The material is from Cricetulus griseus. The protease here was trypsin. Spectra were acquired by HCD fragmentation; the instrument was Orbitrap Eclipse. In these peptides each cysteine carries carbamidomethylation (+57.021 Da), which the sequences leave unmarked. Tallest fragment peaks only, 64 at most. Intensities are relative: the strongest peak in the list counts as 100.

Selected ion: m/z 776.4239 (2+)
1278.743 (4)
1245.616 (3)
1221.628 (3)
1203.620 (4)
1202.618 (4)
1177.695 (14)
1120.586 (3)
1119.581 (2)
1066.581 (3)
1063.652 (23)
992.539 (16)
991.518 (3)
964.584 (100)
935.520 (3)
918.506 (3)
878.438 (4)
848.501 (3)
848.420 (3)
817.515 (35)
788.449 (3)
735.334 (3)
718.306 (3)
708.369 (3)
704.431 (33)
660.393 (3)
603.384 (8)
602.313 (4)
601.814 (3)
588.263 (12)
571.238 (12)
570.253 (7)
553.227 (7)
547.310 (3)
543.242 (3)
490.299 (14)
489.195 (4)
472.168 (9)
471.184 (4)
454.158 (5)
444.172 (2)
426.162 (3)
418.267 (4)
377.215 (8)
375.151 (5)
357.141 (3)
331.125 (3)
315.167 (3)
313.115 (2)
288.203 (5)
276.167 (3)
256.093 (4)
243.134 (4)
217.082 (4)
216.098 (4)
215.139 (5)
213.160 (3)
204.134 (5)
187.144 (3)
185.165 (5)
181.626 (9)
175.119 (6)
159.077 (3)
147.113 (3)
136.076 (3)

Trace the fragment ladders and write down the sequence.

The precursor is at m/z 776.4239, its charge is 2+, and its neutral mass is 1550.833 Da.

y series | from C-terminus | start H2O + H+ (19.018):
y1 175.119: +156.101 = R
y2 276.167: +101.048 = T
y3 377.215: +101.048 = T
y4 490.299: +113.084 = L/I
y5 603.384: +113.085 = L/I
y6 704.431: +101.047 = T
y7 817.515: +113.084 = L/I
y8 964.584: +147.069 = F
y9 1063.652: +99.068 = V
y10 1177.695: +114.043 = N
y11 1278.743: +101.048 = T
Last y ion to whole peptide (MH+): 273.10 = possibly C(+57.02) + L/I, or S + W (order not shown)

From a start of one proton (1.007), the b ions read from the N-terminal end:
b2 159.077: +158.070 = possibly A + S, or G + T (order not shown)
b4 375.151: +216.074 = possibly D + T, or E + S (order not shown)
b5 489.195: +114.044 = N
b6 588.263: +99.068 = V
b7 735.334: +147.071 = F
b8 848.420: +113.086 = L/I

From b 159.077, y 1278.743 and the neutral mass: 115.03 = D

The steps fix <gap 158.070>DTNVFLTLLTTR, where a mass stands for residues that they leave open. Read L as L or I.

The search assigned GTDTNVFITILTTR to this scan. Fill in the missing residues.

158.070: GT, 158.069 by calculation
Total: 1550.830 Da calculated, 1550.833 Da from the precursor.

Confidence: 0.99
Fragment ions: y(8)+ at 964.584, y(7)+ at 817.515, y(6)+ at 704.431, y(9)+ at 1063.652, y(10)+ at 1177.695, y(4)+ at 490.299, b(6)+ at 588.263, b(6)-NH3+ at 571.238, b(5)-NH3+ at 472.168, y(3)+ at 377.215, y(5)+ at 603.384, b(6)-H2O+ at 570.253, y(1)+ at 175.119, b(4)+ at 375.151, internal IT at 215.139, b(5)-H2O+ at 471.184, b(3)-H2O+ at 256.093, internal TN at 216.098, internal TD at 217.082, b(5)+ at 489.195, y(11)+ at 1278.743, b(7)-NH3+ at 718.306, b(4)-H2O+ at 357.141, b(8)+ at 848.420, y(2)+ at 276.167, internal TNV at 315.167, b(2)+ at 159.077, internal DTN at 331.125, b(7)+ at 735.334, internal IT-CO at 187.144, internal DTN-H2O at 313.115